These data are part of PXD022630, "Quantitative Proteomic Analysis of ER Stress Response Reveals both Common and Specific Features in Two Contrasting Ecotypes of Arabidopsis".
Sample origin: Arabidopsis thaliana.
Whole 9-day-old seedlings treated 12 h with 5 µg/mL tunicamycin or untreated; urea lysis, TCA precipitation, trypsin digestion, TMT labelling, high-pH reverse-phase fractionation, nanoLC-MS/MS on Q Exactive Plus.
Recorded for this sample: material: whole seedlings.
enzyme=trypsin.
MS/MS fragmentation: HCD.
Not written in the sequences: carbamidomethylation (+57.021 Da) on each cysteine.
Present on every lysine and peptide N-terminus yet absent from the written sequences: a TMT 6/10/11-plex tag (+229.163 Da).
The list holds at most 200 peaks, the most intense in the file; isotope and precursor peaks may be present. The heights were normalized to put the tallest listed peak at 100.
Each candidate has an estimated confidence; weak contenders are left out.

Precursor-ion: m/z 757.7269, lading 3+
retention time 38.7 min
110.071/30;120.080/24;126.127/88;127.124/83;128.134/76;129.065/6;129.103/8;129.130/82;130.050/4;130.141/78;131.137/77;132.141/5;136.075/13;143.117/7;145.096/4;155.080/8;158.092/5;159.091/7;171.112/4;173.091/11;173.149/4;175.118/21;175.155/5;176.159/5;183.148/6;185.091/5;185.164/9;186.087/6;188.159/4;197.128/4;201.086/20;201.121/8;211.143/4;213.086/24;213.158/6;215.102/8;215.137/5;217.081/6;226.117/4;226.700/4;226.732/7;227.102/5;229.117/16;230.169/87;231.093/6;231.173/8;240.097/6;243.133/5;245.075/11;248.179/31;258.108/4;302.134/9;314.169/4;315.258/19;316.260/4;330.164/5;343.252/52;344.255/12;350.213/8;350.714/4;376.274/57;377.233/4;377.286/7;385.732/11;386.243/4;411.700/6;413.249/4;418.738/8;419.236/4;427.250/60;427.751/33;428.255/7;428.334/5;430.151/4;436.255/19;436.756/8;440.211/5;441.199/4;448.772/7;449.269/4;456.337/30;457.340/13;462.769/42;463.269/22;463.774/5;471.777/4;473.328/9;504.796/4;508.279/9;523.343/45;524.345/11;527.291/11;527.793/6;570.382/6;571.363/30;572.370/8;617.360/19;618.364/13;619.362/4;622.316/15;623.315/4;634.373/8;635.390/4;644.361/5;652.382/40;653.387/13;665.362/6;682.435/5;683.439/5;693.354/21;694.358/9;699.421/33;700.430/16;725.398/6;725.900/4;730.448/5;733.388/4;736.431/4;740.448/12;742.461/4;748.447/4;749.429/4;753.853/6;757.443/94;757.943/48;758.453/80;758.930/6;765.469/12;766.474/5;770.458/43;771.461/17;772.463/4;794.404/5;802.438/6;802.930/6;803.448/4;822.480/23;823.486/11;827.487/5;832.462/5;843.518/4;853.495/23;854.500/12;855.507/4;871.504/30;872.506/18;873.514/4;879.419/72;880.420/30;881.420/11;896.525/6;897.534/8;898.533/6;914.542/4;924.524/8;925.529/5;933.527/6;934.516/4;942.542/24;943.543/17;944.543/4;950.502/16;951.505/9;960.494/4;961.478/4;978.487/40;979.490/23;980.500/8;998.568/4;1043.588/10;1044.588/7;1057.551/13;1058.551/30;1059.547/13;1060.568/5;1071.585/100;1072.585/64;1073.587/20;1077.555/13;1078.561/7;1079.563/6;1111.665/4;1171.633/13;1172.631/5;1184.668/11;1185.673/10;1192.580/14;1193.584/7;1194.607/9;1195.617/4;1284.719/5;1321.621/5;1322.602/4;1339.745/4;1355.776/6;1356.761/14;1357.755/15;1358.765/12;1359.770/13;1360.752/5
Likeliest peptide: FMNAEGVVDEQGLEFK
P(correct): 0.99
Modifications: only the fixed ones
Calculated monoisotopic mass: 2270.1659 Da
Mass error: -3.1 ppm
Bonds covered: 15 of 15
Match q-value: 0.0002
Order taken from the database: none
Peak assignments:
mz,ion
126.127,reporter
230.169,whole tag
127.124,reporter
129.130,reporter
130.141,reporter
131.137,reporter
128.134,reporter
879.419,b6
376.274,y1
523.343,y2
652.382,y3
978.487,b7
880.420,b6 13C
120.080,imm F
822.480,y5
979.490,b7 13C
693.354,b4
950.502,a7
622.316,b3
1192.580,b9
653.387,y3 13C
1077.555,b8
765.469,y4
881.420,b6 13C2
524.345,y2 13C
823.486,y5 13C
1194.607,y8
694.358,b4 13C
508.279,b2
951.505,a7 13C
980.500,b7 13C2
231.173,whole tag 13C
634.373,y3-H2O
1193.584,b9 13C
1078.561,b8 13C
933.527,y6-NH3
240.097,int AEG-H2O
665.362,a4
725.398,y11 2+
1079.563,b8 13C2
766.474,y4 13C
1321.621,b10
132.141,reporter 13C
377.233,b1
623.315,b3 13C
1195.617,y8 13C
314.169,int VVD
725.900,y11 2+ 13C
258.108,int AEG
748.447,y4-NH3
934.516,y6-NH3 13C
430.151,int DEQG